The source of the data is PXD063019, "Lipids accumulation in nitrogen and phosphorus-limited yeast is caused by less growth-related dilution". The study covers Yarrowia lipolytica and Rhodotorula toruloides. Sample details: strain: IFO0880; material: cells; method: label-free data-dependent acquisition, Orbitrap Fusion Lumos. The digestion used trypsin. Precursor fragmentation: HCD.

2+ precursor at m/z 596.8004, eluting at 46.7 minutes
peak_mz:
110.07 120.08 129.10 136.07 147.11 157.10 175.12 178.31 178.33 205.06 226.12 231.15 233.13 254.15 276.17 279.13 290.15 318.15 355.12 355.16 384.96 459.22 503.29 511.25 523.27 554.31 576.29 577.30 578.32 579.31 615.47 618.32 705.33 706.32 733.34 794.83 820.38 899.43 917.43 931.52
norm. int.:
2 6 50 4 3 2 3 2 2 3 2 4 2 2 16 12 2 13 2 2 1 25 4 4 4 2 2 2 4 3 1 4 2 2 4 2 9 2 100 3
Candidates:
1. FKPSDDAVASR (prob. 0.99)
Mods: none; Chemical formula: C51H81N15O18; Calculated monoisotopic mass: 1191.5884 Da; Intensity explained: 56%; Bond coverage: 7 of 10; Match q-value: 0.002; Observed mass: 1191.586 Da; Specificity: one end was not made by the enzyme
Ions assigned: 175.12 is y1, 503.29 is y5, 618.32 is y6, 733.34 is y7, 820.38 is y8, 917.43 is y9, 459.22 is y9^2+, 523.27 is y10^2+, 276.17 is b2, 899.43 is y9-H2O, 120.08 is imm(F)